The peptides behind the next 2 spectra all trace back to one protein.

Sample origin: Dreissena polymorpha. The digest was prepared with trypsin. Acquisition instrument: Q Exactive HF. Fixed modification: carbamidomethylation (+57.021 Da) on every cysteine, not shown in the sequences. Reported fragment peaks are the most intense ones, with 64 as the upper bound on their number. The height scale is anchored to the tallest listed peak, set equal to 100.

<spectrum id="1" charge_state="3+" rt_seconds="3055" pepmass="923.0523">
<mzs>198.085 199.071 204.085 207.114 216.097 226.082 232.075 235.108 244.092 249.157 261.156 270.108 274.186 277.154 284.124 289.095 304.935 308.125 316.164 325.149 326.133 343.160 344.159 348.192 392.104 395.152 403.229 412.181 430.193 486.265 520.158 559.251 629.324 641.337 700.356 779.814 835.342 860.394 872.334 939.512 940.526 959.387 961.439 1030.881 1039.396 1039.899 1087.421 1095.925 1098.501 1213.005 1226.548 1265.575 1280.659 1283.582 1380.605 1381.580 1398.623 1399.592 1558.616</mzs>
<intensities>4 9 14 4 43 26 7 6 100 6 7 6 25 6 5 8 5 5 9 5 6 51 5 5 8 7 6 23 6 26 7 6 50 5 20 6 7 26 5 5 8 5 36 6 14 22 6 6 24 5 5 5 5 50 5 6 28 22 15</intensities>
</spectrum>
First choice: NEVSFICACQCN[Deamidated]GQHTCAPEEVR
Assignment confidence: 99%
Matched peaks: 244.09 -> b2 | 343.16 -> b3 | 1283.58 -> y11 | 629.32 -> y5 | 216.10 -> a2 | 961.44 -> y8 | 1398.62 -> y12 | 226.08 -> b2-18 | 860.39 -> y7 | 274.19 -> y2 | 1098.50 -> y9 | 412.18 -> b4-18 | 1039.90 -> y17(2+) 13C | 700.36 -> y6 | 1558.62 -> y13 | 1039.40 -> y17(2+) | 392.10 -> CAC internal | 289.10 -> CQ internal | 232.08 -> CA internal | 835.34 -> y14-17(2+) | 559.25 -> b5-18 | 1030.88 -> y17-17(2+) | 1087.42 -> y18-17(2+) | 779.81 -> y13(2+) | 403.23 -> y3 | 1381.58 -> y12-17 | 326.13 -> b3-17 | 430.19 -> b4 | 1095.93 -> y18(2+) | 235.11 -> SF internal | 1380.61 -> y12-18 | 1265.58 -> y11-18 | 959.39 -> y16(2+) | 1213.01 -> y20(2+) | 1226.55 -> y10 | 325.15 -> b3-18 | 348.19 -> SFI internal | 207.11 -> SF-28 internal

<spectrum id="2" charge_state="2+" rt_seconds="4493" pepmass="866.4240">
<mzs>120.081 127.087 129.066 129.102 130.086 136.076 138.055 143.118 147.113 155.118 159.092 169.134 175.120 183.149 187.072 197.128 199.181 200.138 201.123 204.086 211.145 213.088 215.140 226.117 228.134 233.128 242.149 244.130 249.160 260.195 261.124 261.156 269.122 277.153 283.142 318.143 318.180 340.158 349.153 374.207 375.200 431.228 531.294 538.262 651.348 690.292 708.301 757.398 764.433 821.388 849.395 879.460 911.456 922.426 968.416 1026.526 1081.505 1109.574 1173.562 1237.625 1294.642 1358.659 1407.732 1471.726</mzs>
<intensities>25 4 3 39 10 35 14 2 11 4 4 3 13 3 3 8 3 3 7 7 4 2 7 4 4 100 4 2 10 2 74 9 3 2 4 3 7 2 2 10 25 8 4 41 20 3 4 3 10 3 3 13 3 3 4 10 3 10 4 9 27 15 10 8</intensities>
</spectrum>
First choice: PYLGGAM[Oxidation]FDIIYGGNK
Assignment confidence: 99%
Matched peaks: 233.13 -> a2 | 261.12 -> b2 | 538.26 -> y5 | 129.10 -> y1-18 | 136.08 -> Imm-Y | 1294.64 -> y13-64 | 120.08 -> Imm-F | 375.20 -> y4 | 651.35 -> y6 | 879.46 -> y8 | 147.11 -> y1 | 1026.53 -> y9 | 1407.73 -> y14-64 | 249.16 -> YL-28 internal | 764.43 -> y7 | 130.09 -> y1-17 | 374.21 -> b3 | 261.16 -> y2 | 1237.63 -> y12-64 | 1471.73 -> y14 | 431.23 -> b4 | 318.18 -> y3 | 228.13 -> LGG internal | 968.42 -> b9 | 1173.56 -> y10 | 129.07 -> GA internal | 1081.51 -> b10 | 244.13 -> y2-17 | 277.15 -> YL internal

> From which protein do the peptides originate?
Uncharacterized protein (DPMN_031324, A0A9D4RH80).